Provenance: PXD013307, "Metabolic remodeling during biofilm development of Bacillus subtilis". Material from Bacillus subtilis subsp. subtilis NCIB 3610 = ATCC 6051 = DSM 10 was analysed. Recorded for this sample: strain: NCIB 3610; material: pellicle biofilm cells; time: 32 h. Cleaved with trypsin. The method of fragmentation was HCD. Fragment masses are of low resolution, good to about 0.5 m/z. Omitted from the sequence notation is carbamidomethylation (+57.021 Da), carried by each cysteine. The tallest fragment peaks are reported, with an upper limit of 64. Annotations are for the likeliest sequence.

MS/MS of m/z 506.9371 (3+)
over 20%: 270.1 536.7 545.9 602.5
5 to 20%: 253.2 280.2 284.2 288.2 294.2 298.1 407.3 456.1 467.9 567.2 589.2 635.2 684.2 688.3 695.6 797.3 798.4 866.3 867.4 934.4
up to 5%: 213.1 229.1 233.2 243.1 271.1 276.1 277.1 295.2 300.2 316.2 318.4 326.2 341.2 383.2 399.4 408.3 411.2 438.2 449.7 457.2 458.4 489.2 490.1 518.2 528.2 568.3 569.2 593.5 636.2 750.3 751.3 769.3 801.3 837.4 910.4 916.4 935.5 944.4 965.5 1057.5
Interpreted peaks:
y2 +FK 294.2
y3 +L 407.3
y5 +VE 635.2
y6 +D 750.3
y7 +S 837.4
y8 +P 934.4
y8(2+) 467.9
y9(2+) +R 545.9
y10(2+) +I 602.5
y11(2+) +W 695.6
b2 +EW 316.2
b6 769.3
y4-18 518.2
b2-18 298.1
b4-18 567.2
b7-18 866.3
a2 288.2
y3 M+1 408.3
y5 M+1 636.2
y8 M+1 935.5
Peptide: EWIRPSDVELFK - 99%
Monoisotopic mass: 1517.7878 Da; Precursor mass error: +1.1 ppm; Stretches of unproven order: V8-E9, F11-K12